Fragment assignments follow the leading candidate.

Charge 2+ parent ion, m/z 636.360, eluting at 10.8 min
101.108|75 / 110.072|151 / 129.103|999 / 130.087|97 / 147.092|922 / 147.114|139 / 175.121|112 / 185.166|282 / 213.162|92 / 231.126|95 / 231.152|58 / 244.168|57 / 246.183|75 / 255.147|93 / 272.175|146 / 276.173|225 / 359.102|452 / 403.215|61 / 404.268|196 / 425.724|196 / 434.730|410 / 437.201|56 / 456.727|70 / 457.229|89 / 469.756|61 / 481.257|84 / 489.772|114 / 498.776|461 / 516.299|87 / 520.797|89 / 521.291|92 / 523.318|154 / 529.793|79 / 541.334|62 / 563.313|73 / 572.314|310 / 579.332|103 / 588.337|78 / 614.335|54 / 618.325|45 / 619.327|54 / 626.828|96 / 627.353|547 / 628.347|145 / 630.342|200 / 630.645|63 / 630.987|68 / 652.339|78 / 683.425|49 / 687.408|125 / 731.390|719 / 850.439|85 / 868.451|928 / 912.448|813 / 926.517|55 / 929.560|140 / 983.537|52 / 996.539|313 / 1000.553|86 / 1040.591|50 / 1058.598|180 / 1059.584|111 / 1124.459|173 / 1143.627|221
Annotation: 175.121 is y1 +R; 272.175 is y2 +P; 403.215 is y3 +M; 516.299 is y4 +I; 630.342 is y5 +N; 731.390 is y6 +T; 868.451 is y7 +H; 434.730 is y7²⁺; 996.539 is y8 +K; 498.776 is y8²⁺; 1143.627 is y9 +F; 572.314 is y9²⁺; 276.173 is b2 +KF; 404.268 is b3 +K; 541.334 is b4 +H; 1000.553 is b8; 255.147 is y2-NH3; 850.439 is y7-H2O; 425.724 is y7-H2O²⁺; 489.772 is y8-H2O²⁺; 563.313 is y9-H2O²⁺; 523.318 is b4-H2O; 983.537 is b8-NH3; 101.108 is a1; 627.353 is precursor-H2O²⁺; 481.257 is internal KHTN; 110.072 is imm. H
Suggested sequence: KFKHTNIMPR, probability 0.99
Modifications: none; Intensity explained: 50%; Bond coverage: 9 of 9; Protein match: Carbon monoxide dehydrogenase (DEACI_1305, A0A8S0WZ83); Measured neutral mass: 1270.705 Da; Residues the ladder does not order: none

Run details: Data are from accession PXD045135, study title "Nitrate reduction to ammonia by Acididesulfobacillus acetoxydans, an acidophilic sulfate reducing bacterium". The sample comes from Acididesulfobacillus acetoxydans. The protease used was trypsin. Peptides were fragmented with HCD and the spectra were recorded on Orbitrap Exploris 480.